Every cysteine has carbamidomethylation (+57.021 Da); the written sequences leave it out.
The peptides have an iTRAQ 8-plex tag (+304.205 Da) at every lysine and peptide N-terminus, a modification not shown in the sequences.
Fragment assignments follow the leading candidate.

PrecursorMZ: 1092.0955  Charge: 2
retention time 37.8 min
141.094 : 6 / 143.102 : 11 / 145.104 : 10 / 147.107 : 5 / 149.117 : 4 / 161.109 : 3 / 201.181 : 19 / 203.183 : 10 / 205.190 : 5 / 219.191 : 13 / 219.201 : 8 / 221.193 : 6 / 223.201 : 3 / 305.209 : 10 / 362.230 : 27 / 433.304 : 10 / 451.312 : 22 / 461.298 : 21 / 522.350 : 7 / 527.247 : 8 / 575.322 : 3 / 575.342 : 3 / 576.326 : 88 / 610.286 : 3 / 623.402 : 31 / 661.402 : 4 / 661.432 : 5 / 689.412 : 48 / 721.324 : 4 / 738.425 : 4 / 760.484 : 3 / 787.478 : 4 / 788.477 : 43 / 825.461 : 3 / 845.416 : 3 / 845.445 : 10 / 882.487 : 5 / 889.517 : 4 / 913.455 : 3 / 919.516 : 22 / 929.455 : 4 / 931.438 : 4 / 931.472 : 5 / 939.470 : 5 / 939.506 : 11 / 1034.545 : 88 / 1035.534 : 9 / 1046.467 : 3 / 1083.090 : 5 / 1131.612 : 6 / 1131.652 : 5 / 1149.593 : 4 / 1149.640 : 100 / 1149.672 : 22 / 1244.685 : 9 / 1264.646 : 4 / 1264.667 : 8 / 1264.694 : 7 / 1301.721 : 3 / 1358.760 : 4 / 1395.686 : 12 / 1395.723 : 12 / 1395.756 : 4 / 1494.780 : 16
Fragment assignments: y9+ at 1149.640 | b3+ at 576.326 | b7+ at 1034.545 | b4+ at 689.412 | b5+ at 788.477 | y3+ at 623.402 | b1+ at 362.230 | b6+ at 919.516 | y1+ at 451.312 | b2+ at 461.298 | y12+ at 1494.780 | y11+ at 1395.723 | y7+ at 939.506 | intact tag at 305.209 | a2+ at 433.304 | b9+ at 1244.685 | y10+ at 1264.667 | internal-PLGGSD at 527.247 | y2+ at 522.350 | b8+ at 1131.612 | y6+ at 882.487 | prec-H2O++ at 1083.090 | y4+ at 738.425 | y5+ at 825.461 | a5+ at 760.484 | b10+ at 1301.721 | y9++ at 575.322
Peptide: GVDIVMDPLGGSDTAK
Match confidence: 99%
Modifications: only the fixed ones
Chemical formula: C80[13C]14H159N23[15N]2O31S
Theoretical neutral mass: 2182.1765 Da
Mass error: -0.0 ppm
Explained intensity: 72%
Cleavages seen: 15 of 15
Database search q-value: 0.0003
Species: Mus musculus
Neutral mass: 2182.176 Da

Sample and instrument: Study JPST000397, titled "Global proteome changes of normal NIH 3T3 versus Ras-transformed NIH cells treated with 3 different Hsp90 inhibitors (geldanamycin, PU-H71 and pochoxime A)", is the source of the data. The sample material stems from Mus musculus. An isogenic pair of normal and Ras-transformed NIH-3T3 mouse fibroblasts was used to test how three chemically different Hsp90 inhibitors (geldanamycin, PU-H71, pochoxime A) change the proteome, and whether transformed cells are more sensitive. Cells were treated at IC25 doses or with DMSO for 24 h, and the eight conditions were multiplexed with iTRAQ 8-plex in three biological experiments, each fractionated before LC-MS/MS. Recorded for this sample: material: cultured fibroblast cells; time: 24 h treatment; medium: DMEM with 10% fetal bovine serum; mixed in run: normal NIH-3T3 and Ras-transformed NIH-3T3 cells treated with vehicle (DMSO), geldanamycin, PU-H71 or pochoxime A. Protease used: trypsin. Analysis was carried out on TripleTOF 5600.